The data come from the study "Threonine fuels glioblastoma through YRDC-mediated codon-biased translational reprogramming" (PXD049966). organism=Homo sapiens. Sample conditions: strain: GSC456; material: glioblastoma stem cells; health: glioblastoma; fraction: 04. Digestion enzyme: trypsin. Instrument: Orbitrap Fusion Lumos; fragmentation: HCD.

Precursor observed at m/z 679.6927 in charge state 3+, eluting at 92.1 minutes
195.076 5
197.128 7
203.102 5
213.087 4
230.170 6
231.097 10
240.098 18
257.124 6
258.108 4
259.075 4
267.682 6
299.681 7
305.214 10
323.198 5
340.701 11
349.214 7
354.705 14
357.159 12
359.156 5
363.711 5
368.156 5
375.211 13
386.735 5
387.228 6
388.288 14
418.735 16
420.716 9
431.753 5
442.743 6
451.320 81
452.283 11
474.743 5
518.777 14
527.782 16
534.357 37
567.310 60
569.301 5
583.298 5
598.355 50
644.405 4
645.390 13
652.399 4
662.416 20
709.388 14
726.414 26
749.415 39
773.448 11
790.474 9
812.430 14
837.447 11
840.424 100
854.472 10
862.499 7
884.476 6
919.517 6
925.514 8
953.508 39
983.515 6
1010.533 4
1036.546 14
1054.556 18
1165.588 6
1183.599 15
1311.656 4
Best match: [+304.2071]-FDLC[+57.0215]LTEQQM[+15.9949]K[+304.2071] (prob. 99%)
Precursor mass error: -0.2 ppm
Bond coverage: 9 of 10
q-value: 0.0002
From protein: Large ribosomal subunit protein bL19m (MRPL19, P49406)
Protein positions: 245-255
Measured neutral mass: 2036.056 Da
Identified fragments:
- 203.10: internal-TE-CO
- 213.09: internal-TE-H2O
- 231.10: internal-TE
- 240.10: internal-EQ-H2O
- 257.12: internal-QQ
- 258.11: internal-EQ
- 267.68: y2-CH4SO++
- 299.68: y2++
- 305.21: tag ion
- 359.16: internal-TEQ
- 363.71: y3++
- 451.32: y1
- 452.28: b1
- 534.36: y2-CH4SO
- 567.31: b2
- 598.36: y2
- 652.40: a3
- 662.42: y3-CH4SO
- 709.39: y3-NH3
- 726.41: y3
- 790.47: y4-CH4SO
- 812.43: a4
- 837.45: y4-NH3
- 840.42: b4
- 854.47: y4
- 919.52: y5-CH4SO
- 925.51: a5
- 953.51: b5
- 983.52: y5
- 1036.55: b6-H2O
- 1054.56: b6
- 1165.59: b7-H2O
- 1183.60: b7
- 1311.66: b8